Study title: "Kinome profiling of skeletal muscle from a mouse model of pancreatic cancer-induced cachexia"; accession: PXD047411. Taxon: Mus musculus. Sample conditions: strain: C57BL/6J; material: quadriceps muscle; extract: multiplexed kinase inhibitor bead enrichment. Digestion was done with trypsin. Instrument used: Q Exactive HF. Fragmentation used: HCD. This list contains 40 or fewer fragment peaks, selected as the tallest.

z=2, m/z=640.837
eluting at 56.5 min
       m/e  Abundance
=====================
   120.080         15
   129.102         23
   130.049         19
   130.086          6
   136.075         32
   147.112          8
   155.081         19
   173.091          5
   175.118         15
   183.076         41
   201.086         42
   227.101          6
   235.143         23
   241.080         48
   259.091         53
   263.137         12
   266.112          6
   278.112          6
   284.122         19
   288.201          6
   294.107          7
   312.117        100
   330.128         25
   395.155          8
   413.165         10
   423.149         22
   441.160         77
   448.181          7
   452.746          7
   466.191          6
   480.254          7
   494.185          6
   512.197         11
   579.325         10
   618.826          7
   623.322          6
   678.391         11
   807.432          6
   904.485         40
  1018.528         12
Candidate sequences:
#1 VYNPEVVAAYR, probability 0.99
Modifications: none
Formula: C59H89N15O17
Calculated mass: 1279.6561 Da
Share of listed intensity explained: 22%
Cleavages seen: 7 of 10
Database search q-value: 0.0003
Stretches of unproven order: V1-Y2, A8-Y10
Peak assignments: 136.075 (Y immonium), 175.118 (y1), 235.143 (a2), 263.137 (b2), 452.746 (y8++), 480.254 (y4), 579.325 (y5), 678.391 (y6), 807.432 (y7), 904.485 (y8), 1018.528 (y9)